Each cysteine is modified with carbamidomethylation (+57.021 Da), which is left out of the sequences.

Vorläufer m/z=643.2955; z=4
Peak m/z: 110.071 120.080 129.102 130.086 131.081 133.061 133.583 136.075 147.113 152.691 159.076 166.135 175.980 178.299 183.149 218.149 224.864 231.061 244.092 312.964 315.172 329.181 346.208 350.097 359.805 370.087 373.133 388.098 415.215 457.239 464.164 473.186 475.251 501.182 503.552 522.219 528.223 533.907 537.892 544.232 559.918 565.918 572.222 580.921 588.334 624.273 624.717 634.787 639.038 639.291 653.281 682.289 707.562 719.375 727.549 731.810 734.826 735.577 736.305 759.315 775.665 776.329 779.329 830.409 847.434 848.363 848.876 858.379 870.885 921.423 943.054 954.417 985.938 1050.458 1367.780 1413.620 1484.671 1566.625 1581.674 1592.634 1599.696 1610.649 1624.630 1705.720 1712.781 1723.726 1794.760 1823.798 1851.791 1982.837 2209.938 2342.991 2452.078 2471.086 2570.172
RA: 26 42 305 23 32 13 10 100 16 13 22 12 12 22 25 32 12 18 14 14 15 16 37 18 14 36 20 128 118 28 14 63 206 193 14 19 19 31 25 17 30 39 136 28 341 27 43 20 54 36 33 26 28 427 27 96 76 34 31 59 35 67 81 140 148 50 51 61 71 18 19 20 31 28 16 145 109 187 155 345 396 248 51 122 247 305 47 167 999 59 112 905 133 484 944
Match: VKDQEEELDEQAGTIQMLEQAK with a calcium ion in place of two protons (+37.947 Da); the site is not settled
Confidence: high, 90%
Organism: Homo sapiens
Annotated peaks:
1851.79,b16
2570.17,p
2342.99,y20
2471.09,y21
719.38,y6
1599.70,y14
1592.63,b14-H2O
588.33,y5
129.10,y1-H2O
1723.73,b15
1610.65,b14
1712.78,y15
475.25,y4
1823.80,y16-H2O
1581.67,y14-H2O
847.43,y7
830.41,y7-NH3
1705.72,b15-H2O
415.22,y7-H2O++
2209.94,y19-H2O
1484.67,y13
858.38,b7
1982.84,b17
639.04,p-NH3++++
346.21,y3
639.29,p-NH3++++ isotope
131.08,GT-CO internal
218.15,y2
985.94,y17++
1050.46,y18++
457.24,y4-H2O
130.09,y1-NH3
159.08,GT internal
373.13,DQE internal
921.42,y16++
147.11,y1
329.18,y3-NH3
244.09,DQ internal

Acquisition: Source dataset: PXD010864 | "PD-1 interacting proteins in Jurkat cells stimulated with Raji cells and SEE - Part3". Sample from Homo sapiens. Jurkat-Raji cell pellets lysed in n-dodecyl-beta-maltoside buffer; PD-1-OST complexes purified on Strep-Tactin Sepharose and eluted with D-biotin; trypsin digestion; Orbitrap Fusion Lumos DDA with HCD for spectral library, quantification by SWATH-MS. Experimental condition: strain: Jurkat T cells with Raji B cells; material: cell lysate; extract: Strep-Tactin affinity purification of PD-1 complexes. Digested with trypsin. Spectra were acquired on Orbitrap Fusion Lumos. Peaks come from MaxQuant's processed lists, in which most multiply charged fragments are given as 1+.